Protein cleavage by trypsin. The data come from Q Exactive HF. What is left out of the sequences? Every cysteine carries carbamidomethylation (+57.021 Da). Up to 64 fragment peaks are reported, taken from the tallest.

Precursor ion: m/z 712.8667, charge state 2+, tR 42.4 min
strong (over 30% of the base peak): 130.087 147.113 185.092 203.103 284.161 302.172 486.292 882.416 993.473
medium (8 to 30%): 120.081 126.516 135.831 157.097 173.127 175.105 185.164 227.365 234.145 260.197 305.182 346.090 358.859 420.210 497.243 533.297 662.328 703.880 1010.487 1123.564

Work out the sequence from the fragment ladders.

Neutral precursor mass: 1423.719 Da, from m/z 712.8667 at charge 2+.

y series, read from the C-terminus, beginning at water plus a proton (19.018):
y1 147.113: +128.095 = K
y2 234.145: +87.032 = S
y3 305.182: +71.037 = A
y4 420.210: +115.028 = D
y5 533.297: +113.087 = L/I
y6 662.328: +129.031 = E
y8 882.416: +220.088 = possibly G + Y (order not shown)
y9 1010.487: +128.071 = Q
y10 1123.564: +113.077 = L/I
Final y -> MH+: 301.16 = an unassigned stretch

b series from the N-terminal end, starting value H+ (1.007):
b2 203.103: +202.096 = possibly A + M, or T + T (order not shown)
b3 302.172: +99.069 = V

These singly charged ions give only part of the sequence: [202.096 Da]VLQ[220.088 Da]ELDASK. I and L are not distinguished.

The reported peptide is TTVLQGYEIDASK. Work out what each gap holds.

TT weighs 202.095, for the gap of 202.096.
GY weighs 220.085, for the gap of 220.088.
Total: 1423.719 Da calculated, 1423.719 Da from the precursor.

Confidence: 99%
Peak labels: 130.09 [y1-17] | 147.11 [y1] | 175.11 [a2] | 185.09 [b2-18] | 203.10 [b2] | 234.15 [y2] | 284.16 [b3-18] | 302.17 [b3] | 305.18 [y3] | 420.21 [y4] | 533.30 [y5] | 662.33 [y6] | 882.42 [y8] | 1010.49 [y9] | 1123.56 [y10]